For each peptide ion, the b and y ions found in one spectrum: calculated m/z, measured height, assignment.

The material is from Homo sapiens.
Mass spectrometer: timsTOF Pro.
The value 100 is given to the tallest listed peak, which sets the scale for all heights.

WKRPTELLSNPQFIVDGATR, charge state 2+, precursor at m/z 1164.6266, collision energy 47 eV
[
404.225(100) (y4+)
471.283(42) (b3+)
519.252(39) (y5+)
798.426(17) (b6+)
1217.627(68) (y11+)
1225.669(73) (b10+)
]

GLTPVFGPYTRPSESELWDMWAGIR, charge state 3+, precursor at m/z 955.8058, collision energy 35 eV
[
272.160(73) (b3+)
345.224(14) (y3+)
369.213(46) (b4+)
416.262(46) (y4+)
468.282(66) (b5+)
517.747(75) (y8++)
595.322(100) (b11++)
602.341(73) (y5+)
615.350(92) (b6+)
672.372(37) (b7+)
733.381(32) (y6+)
848.408(15) (y7+)
916.465(42) (b17++)
916.941(71) (y15++)
967.465(13) (y16++)
1033.535(28) (b10+)
1067.018(85) (b19++)
1097.523(13) (y18++)
1126.034(28) (y19++)
1132.538(71) (b20++)
1199.568(25) (y20++)
1249.102(27) (y21++)
1276.614(15) (y10+)
1297.628(87) (y22++)
]

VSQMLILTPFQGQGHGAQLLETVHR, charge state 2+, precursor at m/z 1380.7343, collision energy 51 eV
[
512.294(81) (y4+)
559.291(29) (b5+)
641.337(64) (y5+)
867.505(100) (y7+)
886.507(100) (b8+)
1066.600(93) (y9+)
1258.686(62) (b11+)
]

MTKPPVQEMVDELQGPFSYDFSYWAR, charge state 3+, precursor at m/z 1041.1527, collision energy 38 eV
[
233.095(75) (b2+)
361.190(61) (b3+)
391.715(26) (b7++)
415.203(12) (y6++)
432.235(30) (y3+)
456.236(70) (b8++)
521.757(51) (b9++)
571.291(43) (b10++)
595.299(72) (y4+)
628.804(13) (b11++)
654.364(23) (b6+)
682.331(70) (y5+)
693.326(42) (b12++)
719.825(100) (y11++)
748.336(99) (y12++)
749.868(79) (b13++)
812.365(75) (y13++)
813.897(83) (b14++)
829.399(11) (y6+)
842.408(46) (b15++)
868.907(30) (y14++)
911.466(47) (b8+)
933.428(22) (y15++)
944.426(49) (y7+)
964.468(25) (b17++)
990.942(12) (y16++)
1007.984(35) (b18++)
1040.476(80) (y17++)
1042.506(27) (b9+)
1089.516(12) (b19++)
1107.489(43) (y8+)
1141.574(45) (b10+)
1147.029(29) (b20++)
1170.518(29) (y19++)
1194.521(26) (y9+)
1220.564(25) (b21++)
1256.601(11) (b11+)
1284.081(49) (y21++)
1438.651(11) (b24++)
1495.664(47) (y12+)
1495.705(22) (y25++)
1498.728(46) (b13+)
1626.787(11) (b14+)
1683.808(27) (b15+)
]

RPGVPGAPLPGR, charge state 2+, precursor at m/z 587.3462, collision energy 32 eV
[
232.140(71) (y2+)
311.183(71) (b3+)
329.193(66) (y3+)
410.251(37) (b4+)
442.277(43) (y4+)
539.330(91) (y5+)
564.325(37) (b6+)
635.362(85) (b7+)
667.389(53) (y7+)
732.415(82) (b8+)
764.441(56) (y8+)
845.499(93) (b9+)
863.510(66) (y9+)
999.573(32) (b11+)
1017.584(100) (y11+)
]

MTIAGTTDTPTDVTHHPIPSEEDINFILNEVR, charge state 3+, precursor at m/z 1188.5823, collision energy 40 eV
[
233.095(91) (b2+)
346.180(100) (b3+)
417.217(17) (b4+)
517.273(14) (y4+)
575.286(28) (b6+)
676.333(34) (b7+)
791.360(28) (b8+)
837.920(16) (y14++)
892.408(34) (b9+)
945.457(51) (b18++)
1080.048(28) (y18++)
1237.619(72) (y21++)
1336.669(28) (y23++)
1387.193(41) (y24++)
1545.754(29) (y27++)
1609.784(43) (y29++)
]

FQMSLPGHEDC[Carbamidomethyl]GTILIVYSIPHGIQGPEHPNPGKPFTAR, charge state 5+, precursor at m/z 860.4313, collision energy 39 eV
[
276.134(100) (b2+)
437.251(49) (y8++)
494.207(14) (b4+)
494.272(14) (y4+)
542.799(32) (y10++)
591.325(16) (y5+)
607.291(27) (b5+)
611.328(98) (y11++)
680.276(73) (b12++)
704.344(55) (b6+)
730.800(69) (b13++)
787.342(12) (b14++)
843.884(51) (b15++)
873.494(12) (y8+)
901.968(50) (y17++)
970.498(81) (y18++)
1019.024(45) (y19++)
1075.566(12) (y20++)
1084.590(40) (y10+)
1119.082(32) (y21++)
1200.614(81) (y22++)
1250.148(30) (y23++)
1302.524(14) (b11+)
]

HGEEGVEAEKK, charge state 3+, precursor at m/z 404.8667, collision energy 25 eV
[
195.088(49) (b2+)
275.208(30) (y2+)
324.130(14) (b3+)
404.250(49) (y3+)
453.173(32) (b4+)
475.287(17) (y4+)
510.194(100) (b5+)
604.330(42) (y5+)
609.263(28) (b6+)
703.398(25) (y6+)
760.420(6) (y7+)
]

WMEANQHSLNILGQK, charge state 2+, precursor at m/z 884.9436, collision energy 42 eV
[
275.171(55) (y2+)
318.127(30) (b2+)
332.193(33) (y3+)
445.277(100) (y4+)
447.170(22) (b3+)
518.207(36) (b4+)
558.361(20) (y5+)
632.250(45) (b5+)
672.404(14) (y6+)
760.308(24) (b6+)
785.488(6) (y7+)
872.520(46) (y8+)
897.367(26) (b7+)
984.399(18) (b8+)
1009.579(32) (y9+)
1137.637(20) (y10+)
1211.526(19) (b10+)
1251.680(6) (y11+)
1324.610(12) (b11+)
]